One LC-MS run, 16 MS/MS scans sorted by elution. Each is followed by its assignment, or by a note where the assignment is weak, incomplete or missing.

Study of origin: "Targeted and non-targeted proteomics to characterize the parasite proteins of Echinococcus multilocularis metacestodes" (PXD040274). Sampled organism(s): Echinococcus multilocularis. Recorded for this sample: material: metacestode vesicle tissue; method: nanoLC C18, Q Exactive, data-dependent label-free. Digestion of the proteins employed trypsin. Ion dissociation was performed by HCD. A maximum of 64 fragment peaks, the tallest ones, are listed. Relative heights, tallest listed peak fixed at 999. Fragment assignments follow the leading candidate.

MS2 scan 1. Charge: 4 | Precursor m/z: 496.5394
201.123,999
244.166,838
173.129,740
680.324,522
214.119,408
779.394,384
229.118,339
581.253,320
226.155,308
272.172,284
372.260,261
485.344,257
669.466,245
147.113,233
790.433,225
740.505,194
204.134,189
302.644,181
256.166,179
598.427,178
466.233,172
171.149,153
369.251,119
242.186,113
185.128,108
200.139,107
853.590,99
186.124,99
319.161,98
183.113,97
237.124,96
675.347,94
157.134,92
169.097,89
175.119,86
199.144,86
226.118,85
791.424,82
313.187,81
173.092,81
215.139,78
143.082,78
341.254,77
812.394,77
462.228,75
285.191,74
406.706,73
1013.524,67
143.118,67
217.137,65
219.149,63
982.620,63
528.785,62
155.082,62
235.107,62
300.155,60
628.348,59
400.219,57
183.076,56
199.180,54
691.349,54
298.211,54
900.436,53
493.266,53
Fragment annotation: 147.113 y1 +K, 244.166 y2 +P, 372.260 y3 +K, 485.344 y4 +I, 598.427 y5 +L, 669.466 y6 +A, 740.505 y7 +A, 853.590 y8 +L, 982.620 y9 +E, 229.118 b2 +VE, 300.155 b3 +A, 226.155 y2-H2O, 201.123 a2, 256.166 internal LAA, 298.211 internal ALI, 369.251 internal LAAL, 400.219 internal EAAK
Candidate: VEAAKEENKELAALIKPK at M+2 (prob. 0.98)
Chemical formula: C88H153N23O28; From protein: Ribosomal protein L3 (EmuJ_000700700, A0A068Y4R5); Protein positions: 300-317; Neutral mass: 1982.128 Da (M+2 peak)

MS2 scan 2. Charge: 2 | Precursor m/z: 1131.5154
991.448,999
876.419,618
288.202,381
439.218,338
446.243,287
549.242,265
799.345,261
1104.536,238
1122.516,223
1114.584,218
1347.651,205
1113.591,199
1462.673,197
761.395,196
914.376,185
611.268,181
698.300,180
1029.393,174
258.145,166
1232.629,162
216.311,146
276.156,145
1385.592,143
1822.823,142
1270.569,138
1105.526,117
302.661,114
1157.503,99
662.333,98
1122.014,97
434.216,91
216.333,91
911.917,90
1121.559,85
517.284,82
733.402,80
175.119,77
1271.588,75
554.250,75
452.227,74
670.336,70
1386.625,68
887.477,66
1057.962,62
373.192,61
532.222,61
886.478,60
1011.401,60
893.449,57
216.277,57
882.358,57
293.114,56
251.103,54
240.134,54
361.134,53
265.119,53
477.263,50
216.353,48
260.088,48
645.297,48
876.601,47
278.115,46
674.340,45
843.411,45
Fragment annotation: 276.156 y2 +EK, 439.218 y3 +Y, 554.250 y4 +D, 611.268 y5 +G, 698.300 y6 +S, 799.345 y7 +T, 914.376 y8 +D, 1029.393 y9 +D, 1157.503 y10 +K, 1270.569 y11 +I, 1385.592 y12 +D, 278.115 b2 +YN, 434.216 b3 +R, 549.242 b4 +D, 662.333 b5 +L, 761.395 b6 +V, 876.419 b7 +D, 991.448 b8 +D, 1104.536 b9 +I, 1232.629 b10 +K, 1347.651 b11 +D, 674.340 b11++, 1462.673 b12 +D, 1822.823 b16, 911.917 b16++, 1057.962 b18++ +YE, 258.145 y2-H2O, 1011.401 y9-H2O, 532.222 b4-NH3, 645.297 b5-NH3, 733.402 a6, 1122.014 parent-H2O++, 1122.516 parent-NH3++, 260.088 internal SGD, 265.119 internal YE-CO, 293.114 internal YE, 361.134 internal DTSG
Candidate: YNRDLVDDIKDDTSGDYEK at M+1 (prob. 0.99)
Chemical formula: C95H145N25O39; From protein: Annexin (EmuJ_000041200, A0A087VWP5); Protein positions: 321-339; Neutral mass: 2261.016 Da (M+1 peak)

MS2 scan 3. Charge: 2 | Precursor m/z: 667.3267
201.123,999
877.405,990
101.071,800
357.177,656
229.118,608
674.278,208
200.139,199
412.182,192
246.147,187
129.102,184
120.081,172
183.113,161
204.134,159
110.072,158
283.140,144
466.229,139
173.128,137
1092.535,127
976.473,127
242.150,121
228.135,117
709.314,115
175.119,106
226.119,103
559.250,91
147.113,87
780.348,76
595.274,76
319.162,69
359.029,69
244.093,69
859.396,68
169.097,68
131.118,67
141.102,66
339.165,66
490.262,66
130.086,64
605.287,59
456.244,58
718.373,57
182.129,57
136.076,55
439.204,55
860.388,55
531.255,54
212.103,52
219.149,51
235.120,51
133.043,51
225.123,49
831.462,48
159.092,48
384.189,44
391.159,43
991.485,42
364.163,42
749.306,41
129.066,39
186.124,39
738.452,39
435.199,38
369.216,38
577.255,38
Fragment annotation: 147.113 y1 +K, 204.134 y2 +G, 319.162 y3 +D, 466.229 y4 +F, 595.274 y5 +E, 709.314 y6 +N, 780.348 y7 +A, 877.405 y8 +P, 439.204 y8++, 976.473 y9 +V, 229.118 b2 +DL, 357.177 b3 +Q, 456.244 b4 +V, 129.102 y1-H2O, 130.086 y1-NH3, 186.124 y2-H2O, 859.396 y8-H2O, 339.165 b3-H2O, 201.123 a2, 141.102 internal PA-CO, 169.097 internal PA, 200.139 internal QV-CO, 228.135 internal QV, 242.150 internal LQ, 244.093 internal NE, 283.140 internal PAN, 391.159 internal NEF, 412.182 internal PANE, 559.250 internal PANEF, 674.278 internal PANEFD, 101.071 immonium Q, 120.081 immonium F
Candidate: DLQVPANEFDGK at M+1 (prob. 0.99)
Chemical formula: C58H89N15O21; From protein: ATP-dependent RNA helicase (EmuJ_000545600, A0A068Y0A4); Protein positions: 683-694; Neutral mass: 1332.639 Da (M+1 peak)

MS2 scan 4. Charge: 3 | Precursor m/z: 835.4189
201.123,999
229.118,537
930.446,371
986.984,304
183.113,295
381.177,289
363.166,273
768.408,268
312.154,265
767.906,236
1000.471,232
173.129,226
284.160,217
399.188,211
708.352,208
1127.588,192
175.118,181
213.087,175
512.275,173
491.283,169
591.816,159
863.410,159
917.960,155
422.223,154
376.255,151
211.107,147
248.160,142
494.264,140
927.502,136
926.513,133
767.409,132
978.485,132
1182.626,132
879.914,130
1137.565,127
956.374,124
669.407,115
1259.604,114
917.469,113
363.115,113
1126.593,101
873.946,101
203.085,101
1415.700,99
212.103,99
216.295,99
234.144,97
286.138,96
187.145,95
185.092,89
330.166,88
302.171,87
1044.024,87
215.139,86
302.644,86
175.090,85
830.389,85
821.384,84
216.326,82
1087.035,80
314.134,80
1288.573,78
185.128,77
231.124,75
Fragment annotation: 248.160 y2 +TK, 376.255 y3 +K, 491.283 y4 +D, 863.410 y7 +EQD, 1000.471 y8 +H, 1259.604 y10 +MK, 1415.700 y12 +GV, 708.352 y12++, 830.389 y14++ +ED, 879.914 y15++ +V, 930.446 y16++ +T, 986.984 y17++ +I, 1087.035 y19++ +SL, 1137.565 y20++ +T, 229.118 b2 +EV, 330.166 b3 +T, 821.384 y14-H2O++, 211.107 b2-H2O, 312.154 b3-H2O, 399.188 b4-H2O, 512.275 b5-H2O, 201.123 a2, 302.171 a3, 187.145 internal IT-CO, 215.139 internal IT
Candidate: EVTSLITVEDGVMKHEQDDKTK at M+2 (prob. 0.99)
Chemical formula: C105H176N28O40S; From protein: FABP1 (EmuJ_000550000, A0A068Y4R3); Protein positions: 80-101; Neutral mass: 2503.235 Da (M+2 peak)

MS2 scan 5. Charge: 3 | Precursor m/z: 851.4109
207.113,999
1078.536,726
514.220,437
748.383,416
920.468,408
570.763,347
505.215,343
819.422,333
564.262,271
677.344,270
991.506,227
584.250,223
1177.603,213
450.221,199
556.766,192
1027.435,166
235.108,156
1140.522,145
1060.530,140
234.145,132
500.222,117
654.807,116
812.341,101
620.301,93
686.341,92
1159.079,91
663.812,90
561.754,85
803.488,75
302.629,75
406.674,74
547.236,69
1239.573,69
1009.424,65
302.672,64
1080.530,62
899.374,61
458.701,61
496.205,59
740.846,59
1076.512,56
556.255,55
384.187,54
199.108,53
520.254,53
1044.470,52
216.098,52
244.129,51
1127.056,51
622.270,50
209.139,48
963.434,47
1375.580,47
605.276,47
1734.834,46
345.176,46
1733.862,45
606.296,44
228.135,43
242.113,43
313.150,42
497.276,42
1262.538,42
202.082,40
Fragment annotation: 234.145 y2 +SK, 450.221 y4 +SE, 564.262 y5 +N, 677.344 y6 +L, 748.383 y7 +A, 819.422 y8 +A, 920.468 y9 +T, 991.506 y10 +A, 1078.536 y11 +S, 1177.603 y12 +V, 1733.862 y17, 235.108 b2 +SF, 345.176 y3-H2O, 547.236 y5-NH3, 1060.530 y11-H2O, 622.270 b11-H2O++, 207.113 a2, 199.108 internal PT, 202.082 internal NS, 216.098 internal SQ, 228.135 internal LN, 244.129 internal ATA, 584.250 internal PTTM(ox)H
Candidate: SFPTTM(ox)HPMSQLVSATAALNSESK at M+1 (prob. 0.65); or SFPTTMHPM(ox)SQLVSATAALNSESK at M+1 (prob. 0.30)
From protein: Citrate synthase (EmuJ_001028500, A0A068YK77); Protein positions: 158-181; Neutral mass: 2551.211 Da (M+1 peak)

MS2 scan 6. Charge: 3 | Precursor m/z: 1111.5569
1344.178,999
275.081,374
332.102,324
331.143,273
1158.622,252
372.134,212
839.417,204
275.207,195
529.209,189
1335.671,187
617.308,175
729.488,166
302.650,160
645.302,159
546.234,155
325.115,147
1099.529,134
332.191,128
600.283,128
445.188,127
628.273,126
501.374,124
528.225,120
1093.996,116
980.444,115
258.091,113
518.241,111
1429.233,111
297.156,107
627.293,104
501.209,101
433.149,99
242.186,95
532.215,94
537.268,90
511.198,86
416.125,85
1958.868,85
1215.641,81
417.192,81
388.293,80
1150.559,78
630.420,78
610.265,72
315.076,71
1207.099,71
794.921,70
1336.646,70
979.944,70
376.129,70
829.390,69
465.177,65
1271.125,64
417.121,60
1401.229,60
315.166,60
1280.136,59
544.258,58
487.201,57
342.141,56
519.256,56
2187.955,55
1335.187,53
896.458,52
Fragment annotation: 275.207 y2 +KK, 388.293 y3 +L, 501.374 y4 +L, 630.420 y5 +E, 729.488 y6 +V, 794.921 y14++, 1158.622 y20++, 1215.641 y21++ +N, 1344.178 y23++ +PC(cam), 1429.233 y25++ +GL, 315.166 b3 +VTN, 532.215 b5 +C(cam)G, 645.302 b6 +L, 1335.187 y23-H2O++, 1335.671 y23-NH3++, 297.156 b3-H2O, 627.293 b6-H2O, 628.273 b6-NH3, 1099.529 b19-H2O++, 617.308 a6, 331.143 internal C(cam)GL, 332.102 internal NC(cam)G, 372.134 internal PC(cam)N, 376.129 internal TNC(cam), 433.149 internal TNC(cam)G, 445.188 internal NC(cam)GL
Candidate: VTNC(cam)GLPC(cam)NPTLRPYPNFNANSDVELLKK at M+1 (prob. 0.90)
Chemical formula: C145H231N41O45S2; From protein: Annexin (EmuJ_000041200, A0A087VWP5); Protein positions: 5-33; Neutral mass: 3331.649 Da (M+1 peak)

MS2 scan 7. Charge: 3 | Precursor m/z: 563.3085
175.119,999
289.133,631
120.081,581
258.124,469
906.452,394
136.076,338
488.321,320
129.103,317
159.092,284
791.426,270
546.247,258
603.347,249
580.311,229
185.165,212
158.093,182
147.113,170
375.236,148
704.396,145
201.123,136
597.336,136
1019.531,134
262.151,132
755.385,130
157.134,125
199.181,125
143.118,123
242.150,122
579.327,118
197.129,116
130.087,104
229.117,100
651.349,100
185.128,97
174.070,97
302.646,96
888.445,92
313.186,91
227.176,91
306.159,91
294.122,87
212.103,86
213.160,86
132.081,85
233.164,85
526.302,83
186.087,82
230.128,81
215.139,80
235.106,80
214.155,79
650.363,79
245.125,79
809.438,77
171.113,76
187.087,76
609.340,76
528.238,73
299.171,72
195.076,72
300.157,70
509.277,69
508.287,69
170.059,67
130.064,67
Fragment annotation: 175.119 y1 +R, 262.151 y2 +S, 375.236 y3 +I, 488.321 y4 +L, 603.347 y5 +D, 704.396 y6 +T, 791.426 y7 +S, 906.452 y8 +D, 1019.531 y9 +L, 242.150 b2 +QL, 313.186 b3 +A, 526.302 b5 +VN, 597.336 b6 +A, 158.093 y1-NH3, 245.125 y2-NH3, 888.445 y8-H2O, 508.287 b5-H2O, 509.277 b5-NH3, 579.327 b6-H2O, 580.311 b6-NH3, 650.363 b7-H2O, 651.349 b7-NH3, 214.155 a2, 143.118 internal AV-CO, 157.134 internal LA-CO, 171.113 internal AV, 185.128 internal LA, 186.087 internal NA, 199.181 internal LI-CO, 201.123 internal IS, 227.176 internal LI, 229.117 internal LD, 300.157 internal ALD
Candidate: QLAVNAALDSTDLISR at M+1 (prob. 0.99)
Chemical formula: C71H123N21O26; From protein: T-complex protein 1 subunit alpha (EmuJ_000826700, A0A068YEM2); Protein positions: 455-470; Neutral mass: 1686.904 Da (M+1 peak)

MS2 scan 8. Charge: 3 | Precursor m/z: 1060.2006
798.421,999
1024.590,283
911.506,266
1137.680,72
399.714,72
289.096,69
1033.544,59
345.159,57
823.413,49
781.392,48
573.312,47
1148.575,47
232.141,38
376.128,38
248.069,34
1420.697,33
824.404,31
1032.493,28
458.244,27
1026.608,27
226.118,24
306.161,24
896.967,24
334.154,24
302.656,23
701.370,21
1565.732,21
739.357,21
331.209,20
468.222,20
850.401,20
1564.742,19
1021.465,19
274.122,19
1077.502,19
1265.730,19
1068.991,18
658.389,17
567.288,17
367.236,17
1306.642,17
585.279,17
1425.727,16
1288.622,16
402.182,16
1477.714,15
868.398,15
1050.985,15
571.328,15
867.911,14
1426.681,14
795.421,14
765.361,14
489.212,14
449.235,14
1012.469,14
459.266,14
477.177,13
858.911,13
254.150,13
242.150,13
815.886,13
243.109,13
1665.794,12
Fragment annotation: 232.141 y2 +GR, 331.209 y3 +V, 459.266 y4 +Q, 573.312 y5 +N, 701.370 y6 +Q, 798.421 y7 +P, 399.714 y7++, 911.506 y8 +I, 1024.590 y9 +I, 1137.680 y10 +I, 1265.730 y11 +Q, 345.159 b3 +AIC(cam), 458.244 b4 +I, 571.328 b5 +L, 823.413 b7 +DH, 1033.544 b9 +PI, 1148.575 b10 +D, 1306.642 b12 +GT, 1420.697 b13 +N, 1477.714 b14 +G, 739.357 b14++, 1564.742 b15 +S, 1665.794 b16 +T, 1077.502 b20++, 781.392 y7-NH3, 1288.622 b12-H2O, 824.404 b16-H2O++, 867.911 b17-H2O++, 868.398 b17-NH3++, 1068.991 b20-NH3++, 795.421 a7, 226.118 internal PQ, 242.150 internal QI, 243.109 internal QN, 248.069 internal SC(cam), 274.122 internal IC(cam), 289.096 internal C(cam)Q, 376.128 internal SC(cam)Q, 402.182 internal C(cam)QI, 468.222 internal PQNQ, 477.177 internal TSC(cam)Q, 489.212 internal SC(cam)QI, 567.288 internal PQNQV, 1565.732 b15 isotope
Candidate: AIC(cam)ILDHPIDGTNGSTSC(cam)QIIIPQNQVGR at M+1 (prob. 0.99)
Chemical formula: C133H221N41O45S2; From protein: Rab GDP dissociation inhibitor (EmuJ_000767200, A0A068YD19); Protein positions: 305-333; Neutral mass: 3177.580 Da (M+1 peak)

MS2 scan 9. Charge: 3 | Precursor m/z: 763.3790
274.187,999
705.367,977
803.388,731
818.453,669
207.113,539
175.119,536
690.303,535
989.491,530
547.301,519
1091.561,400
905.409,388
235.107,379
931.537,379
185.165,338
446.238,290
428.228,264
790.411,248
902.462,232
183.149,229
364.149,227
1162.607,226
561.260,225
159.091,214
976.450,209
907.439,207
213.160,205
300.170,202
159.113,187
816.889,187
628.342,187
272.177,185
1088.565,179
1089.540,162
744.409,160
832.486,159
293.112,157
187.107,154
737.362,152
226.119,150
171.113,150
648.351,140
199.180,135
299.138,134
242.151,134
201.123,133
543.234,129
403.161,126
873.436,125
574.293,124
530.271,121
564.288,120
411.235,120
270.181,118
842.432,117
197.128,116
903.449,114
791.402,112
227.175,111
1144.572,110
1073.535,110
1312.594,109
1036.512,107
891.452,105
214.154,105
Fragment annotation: 175.119 y1 +R, 274.187 y2 +V, 446.238 y4 +GD, 561.260 y5 +D, 690.303 y6 +E, 803.388 y7 +L, 902.462 y8 +V, 989.491 y9 +S, 1088.565 y10 +V, 171.113 b2 +GI, 744.409 b8, 428.228 y4-H2O, 790.411 b15-H2O++, 226.119 internal PGA
Candidate: GIKGPGAYYYEVSVLEDGDVR at M+1 (prob. 0.98)
Chemical formula: C103H155N25O34; From protein: SPRY domain containing protein (EmuJ_000446700, A0A068XYB7); Protein positions: 621-641; Neutral mass: 2287.115 Da (M+1 peak)

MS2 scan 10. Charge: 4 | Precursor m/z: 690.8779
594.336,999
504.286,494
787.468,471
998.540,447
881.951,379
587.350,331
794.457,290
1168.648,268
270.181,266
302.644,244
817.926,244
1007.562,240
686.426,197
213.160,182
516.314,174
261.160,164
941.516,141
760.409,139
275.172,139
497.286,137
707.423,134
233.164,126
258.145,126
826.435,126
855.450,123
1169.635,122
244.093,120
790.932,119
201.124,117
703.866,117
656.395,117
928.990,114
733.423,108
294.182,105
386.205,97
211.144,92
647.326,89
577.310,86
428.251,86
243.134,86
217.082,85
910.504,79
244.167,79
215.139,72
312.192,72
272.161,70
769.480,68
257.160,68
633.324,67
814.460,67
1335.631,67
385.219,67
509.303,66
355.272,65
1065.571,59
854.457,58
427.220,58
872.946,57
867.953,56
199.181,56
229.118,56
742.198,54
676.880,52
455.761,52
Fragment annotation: 275.172 y2 +QK, 516.314 y4 +LQ, 587.350 y5 +A, 294.182 y5++, 686.426 y6 +V, 787.468 y7 +T, 428.251 b4, 854.457 b8, 647.326 b12++, 703.866 b13++ +L, 760.409 b14++ +L, 817.926 b15++ +D, 881.951 b16++ +Q, 257.160 y2-H2O, 258.145 y2-NH3, 385.219 y3-H2O, 386.205 y3-NH3, 872.946 b16-H2O++, 272.161 internal TVA, 312.192 internal PLT, 427.220 internal PLTD
Candidate: KIDAPLTDSQSHLLDQPLTVALQQK at M+1 (prob. 0.99)
Chemical formula: C121H203N33O40; From protein: Spectrin alpha actinin (EmuJ_000151600, A0A087VZH0); Protein positions: 1039-1063; Neutral mass: 2759.482 Da (M+1 peak)

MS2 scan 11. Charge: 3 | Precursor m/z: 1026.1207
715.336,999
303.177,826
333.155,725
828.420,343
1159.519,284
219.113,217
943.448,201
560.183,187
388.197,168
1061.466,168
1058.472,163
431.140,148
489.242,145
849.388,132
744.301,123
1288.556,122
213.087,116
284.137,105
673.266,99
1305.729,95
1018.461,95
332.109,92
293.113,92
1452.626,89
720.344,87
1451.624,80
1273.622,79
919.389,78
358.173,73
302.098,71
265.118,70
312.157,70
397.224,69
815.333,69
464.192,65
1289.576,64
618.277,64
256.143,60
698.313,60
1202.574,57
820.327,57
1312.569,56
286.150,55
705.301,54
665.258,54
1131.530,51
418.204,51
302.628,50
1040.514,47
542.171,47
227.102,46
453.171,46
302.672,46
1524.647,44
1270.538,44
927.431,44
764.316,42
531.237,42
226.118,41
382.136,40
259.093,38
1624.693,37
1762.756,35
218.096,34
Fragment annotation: 303.177 y2 +QR, 418.204 y3 +D, 489.242 y4 +A, 618.277 y5 +E, 715.336 y6 +P, 358.173 y6++, 828.420 y7 +L, 943.448 y8 +D, 1058.472 y9 +D, 1159.519 y10 +T, 1288.556 y11 +E, 1451.624 y12 +Y, 1762.756 y15 +PDV, 219.113 b2 +FA, 333.155 b3 +N, 464.192 b4 +M, 1312.569 b11, 1524.647 b13 +PD, 286.150 y2-NH3, 698.313 y6-NH3, 1270.538 y11-H2O, 213.087 internal PD, 227.102 internal EP, 256.143 internal PW-CO, 265.118 internal YE-CO, 284.137 internal PW, 293.113 internal YE, 312.157 internal PDV, 332.109 internal TDD, 382.136 internal HDE, 397.224 internal PWI, 453.171 internal AHDE, 720.344 internal PWIAHD, 1452.626 y12 isotope
Candidate: FANMPWIAHDEPDVYETDDLPEADQR at M+2 (prob. 0.99)
Chemical formula: C135H192N34O47S; From protein: Dynactin subunit (EmuJ_000871600, A0A068YCT6); Protein positions: 7-32; Neutral mass: 3075.340 Da (M+2 peak)

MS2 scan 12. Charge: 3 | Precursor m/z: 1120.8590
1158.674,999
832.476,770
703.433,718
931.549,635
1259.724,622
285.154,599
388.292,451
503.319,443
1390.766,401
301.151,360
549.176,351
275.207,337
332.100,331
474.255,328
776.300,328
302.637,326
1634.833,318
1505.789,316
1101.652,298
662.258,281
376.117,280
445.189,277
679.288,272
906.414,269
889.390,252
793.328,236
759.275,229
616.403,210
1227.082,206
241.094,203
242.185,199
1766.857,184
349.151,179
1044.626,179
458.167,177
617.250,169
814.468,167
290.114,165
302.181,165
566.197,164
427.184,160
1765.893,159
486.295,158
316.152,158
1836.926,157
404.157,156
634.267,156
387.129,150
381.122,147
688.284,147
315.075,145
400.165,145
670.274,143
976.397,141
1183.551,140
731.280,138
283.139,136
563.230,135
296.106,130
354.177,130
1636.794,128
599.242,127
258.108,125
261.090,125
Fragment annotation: 275.207 y2 +KK, 388.292 y3 +L, 503.319 y4 +D, 616.403 y5 +L, 703.433 y6 +S, 832.476 y7 +E, 931.549 y8 +V, 1044.626 y9 +L, 1101.652 y10 +G, 1158.674 y11 +G, 1259.724 y12 +T, 1390.766 y13 +M, 1505.789 y14 +D, 1634.833 y15 +E, 1765.893 y16 +M, 1836.926 y17 +A, 1183.551 y23++, 1227.082 y24++ +S, 285.154 b3 +LNG, 445.189 b4 +C(cam), 679.288 b6 +YA, 793.328 b7 +N, 906.414 b8 +L, 486.295 y4-NH3, 814.468 y7-H2O, 662.258 b6-NH3, 776.300 b7-NH3, 889.390 b8-NH3, 242.185 internal LK, 258.108 internal GEA, 261.090 internal ME, 316.152 internal VES, 332.100 internal NGC(cam), 349.151 internal YAN, 376.117 internal MED, 381.122 internal GC(cam)Y
Candidate: LNGC(cam)YANLSGGTQGEAMEDMTGGLVESLDLKK at M+2 (prob. 0.99)
Chemical formula: C139H228N38O52S3; From protein: Calpain (EmuJ_000719700, A0A068YBR8); Protein positions: 236-267; Neutral mass: 3359.555 Da (M+2 peak)

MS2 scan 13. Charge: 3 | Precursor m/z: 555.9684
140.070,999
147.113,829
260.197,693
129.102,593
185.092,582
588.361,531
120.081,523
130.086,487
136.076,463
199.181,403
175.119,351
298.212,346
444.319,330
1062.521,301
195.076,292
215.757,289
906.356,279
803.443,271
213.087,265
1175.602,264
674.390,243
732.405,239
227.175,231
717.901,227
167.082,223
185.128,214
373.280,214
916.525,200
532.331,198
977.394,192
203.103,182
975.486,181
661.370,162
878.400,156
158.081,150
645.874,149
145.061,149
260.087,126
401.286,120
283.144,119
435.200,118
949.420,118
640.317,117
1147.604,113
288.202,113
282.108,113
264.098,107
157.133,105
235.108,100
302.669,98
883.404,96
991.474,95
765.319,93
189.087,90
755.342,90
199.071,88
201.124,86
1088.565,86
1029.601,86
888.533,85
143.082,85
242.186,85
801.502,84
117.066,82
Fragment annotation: 147.113 y1 +K, 260.197 y2 +L, 373.280 y3 +L, 444.319 y4 +A, 588.361 y10++, 645.874 y11++ +D, 674.390 y12++ +G, 717.901 y13++ +S, 129.102 y1-H2O, 130.086 y1-NH3, 242.186 y2-H2O, 213.087 b2-H2O, 906.356 b8-H2O, 977.394 b9-H2O, 203.103 a2, 260.087 internal SGD, 298.212 internal ALL, 435.200 internal DYR, 136.076 immonium Y
Candidate: ETSGDYRDALLALLK at M+1 (prob. 0.99)
Chemical formula: C73H121N19O25; From protein: Annexin (EmuJ_000244000, A0A087W210); Protein positions: 229-243; Neutral mass: 1664.883 Da (M+1 peak)

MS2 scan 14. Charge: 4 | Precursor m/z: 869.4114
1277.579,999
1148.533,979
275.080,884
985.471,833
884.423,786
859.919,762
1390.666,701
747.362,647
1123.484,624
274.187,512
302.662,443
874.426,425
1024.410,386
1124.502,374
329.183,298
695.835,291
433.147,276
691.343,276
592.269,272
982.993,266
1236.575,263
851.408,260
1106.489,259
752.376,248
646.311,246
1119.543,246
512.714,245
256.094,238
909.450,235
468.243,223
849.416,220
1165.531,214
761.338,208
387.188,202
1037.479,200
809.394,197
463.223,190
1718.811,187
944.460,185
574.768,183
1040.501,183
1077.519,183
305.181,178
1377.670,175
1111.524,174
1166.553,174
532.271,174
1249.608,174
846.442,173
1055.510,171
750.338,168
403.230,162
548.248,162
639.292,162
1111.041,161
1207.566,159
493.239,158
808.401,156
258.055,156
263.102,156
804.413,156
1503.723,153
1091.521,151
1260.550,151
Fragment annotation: 274.187 y2 +VR, 403.230 y3 +E, 532.271 y4 +E, 646.311 y5 +N, 747.362 y6 +T, 884.423 y7 +H, 985.471 y8 +T, 493.239 y8++, 1148.533 y9 +Y, 574.768 y9++, 1277.579 y10 +E, 639.292 y10++, 1390.666 y11 +L, 695.835 y11++, 1503.723 y12 +L, 752.376 y12++, 809.394 y13++ +N, 1718.811 y14 +T, 859.919 y14++, 909.450 y15++ +V, 982.993 y16++ +F, 1040.501 y17++ +D, 1119.543 y19++ +GT, 944.460 y24+++, 275.080 b2 +NC(cam), 433.147 b4 +GT, 1024.410 b9, 512.714 b9++, 1123.484 b10 +V, 1236.575 b11 +L, 1260.550 y10-NH3, 851.408 y14-NH3++, 1111.041 y19-NH3++, 258.055 b2-NH3, 263.102 internal DF, 329.183 internal TNL, 387.188 internal LGTD, 592.269 internal PIHDE, 691.343 internal PIHDEV
Candidate: NC(cam)GTPIHDEVLGTDFVTNLLEYTHTNEEVR at M+1 (prob. 0.99)
Chemical formula: C149H229N41O53S; From protein: Hepatocyte growth factor-regulated tyrosine kinase substrate (A0A068Y9X2); Protein positions: 73-102; Neutral mass: 3473.616 Da (M+1 peak)

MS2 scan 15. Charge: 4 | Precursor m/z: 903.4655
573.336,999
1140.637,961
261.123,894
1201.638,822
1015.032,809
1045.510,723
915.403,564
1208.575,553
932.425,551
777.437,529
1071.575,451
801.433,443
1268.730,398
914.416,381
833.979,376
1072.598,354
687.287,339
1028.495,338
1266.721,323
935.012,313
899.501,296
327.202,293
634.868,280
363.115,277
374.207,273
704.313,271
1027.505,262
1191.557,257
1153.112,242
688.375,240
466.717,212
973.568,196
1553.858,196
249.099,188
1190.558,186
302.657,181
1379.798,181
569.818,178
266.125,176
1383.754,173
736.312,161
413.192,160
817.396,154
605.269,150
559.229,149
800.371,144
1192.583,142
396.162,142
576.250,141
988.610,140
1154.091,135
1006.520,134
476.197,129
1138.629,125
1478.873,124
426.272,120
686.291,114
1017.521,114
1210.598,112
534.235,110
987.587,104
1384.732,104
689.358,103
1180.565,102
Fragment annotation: 573.336 y5, 1140.637 y10, 1268.730 y11 +K, 634.868 y11++, 1383.754 y12 +D, 1553.858 y14 +GL, 777.437 y14++, 833.979 y15++ +L, 899.501 y16++ +M, 935.012 y17++ +A, 1015.032 y18++ +C(cam), 1071.575 y19++ +I, 1153.112 y20++ +Y, 1201.638 y21++ +P, 266.125 b2 +QH, 413.192 b3 +F, 576.250 b4 +Y, 704.313 b5 +Q, 817.396 b6 +I, 932.425 b7 +D, 466.717 b7++, 1045.510 b8 +L, 1208.575 b9 +Y, 1006.520 y18-NH3++, 249.099 b2-NH3, 396.162 b3-NH3, 559.229 b4-NH3, 687.287 b5-NH3, 800.371 b6-NH3, 914.416 b7-H2O, 915.403 b7-NH3, 1027.505 b8-H2O, 1028.495 b8-NH3, 1190.558 b9-H2O, 1191.557 b9-NH3, 1017.521 a8, 261.123 internal YP, 363.115 internal C(cam)AM, 374.207 internal LYP, 476.197 internal IC(cam)AM, 534.235 internal PYIC(cam), 736.312 internal PYIC(cam)AM
Candidate: QHFYQIDLYPYIC(cam)AMLGLDKPNKIDGLIDR at M+1 (prob. 0.99)
Chemical formula: C165H253N41O46S2; Neutral mass: 3609.833 Da (M+1 peak)

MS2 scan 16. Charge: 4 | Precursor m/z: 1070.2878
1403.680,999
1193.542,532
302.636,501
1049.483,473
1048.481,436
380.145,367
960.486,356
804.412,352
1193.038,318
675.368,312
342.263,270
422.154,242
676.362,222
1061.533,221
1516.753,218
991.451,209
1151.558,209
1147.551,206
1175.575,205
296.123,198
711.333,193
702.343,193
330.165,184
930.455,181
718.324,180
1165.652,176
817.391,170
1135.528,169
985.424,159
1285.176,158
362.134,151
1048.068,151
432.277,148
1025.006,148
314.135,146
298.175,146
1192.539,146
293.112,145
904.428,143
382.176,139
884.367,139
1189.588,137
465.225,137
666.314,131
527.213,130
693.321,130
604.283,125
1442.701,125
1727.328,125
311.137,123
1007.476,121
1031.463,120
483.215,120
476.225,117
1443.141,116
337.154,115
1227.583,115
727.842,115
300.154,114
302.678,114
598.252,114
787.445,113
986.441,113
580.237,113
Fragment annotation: 432.277 y4, 675.368 y7 +GGE, 804.412 y8 +E, 960.486 y10 +GV, 1061.533 y11 +T, 1175.575 y12 +N, 1403.680 y14 +PM, 702.343 y14++, 1516.753 y15 +L, 382.176 b3 +AFY, 483.215 b4 +T, 598.252 b5 +D, 711.333 b6 +L, 580.237 b5-H2O, 693.321 b6-H2O, 1727.328 b30-H2O++, 300.154 internal LGE, 330.165 internal TDL, 362.134 internal YTD-H2O, 380.145 internal YTD, 422.154 internal EYE, 527.213 internal FYTD
Candidate: AFYTDLLGEYEEYITKLFGYDKVLPMNTGVEGGETALK at M+3 (prob. 0.90)
Chemical formula: C197H296N42O62S; From protein: Ornithine aminotransferase (EmuJ_001032200, U6I0U1); Protein positions: 86-123; Neutral mass: 4277.122 Da (M+3 peak)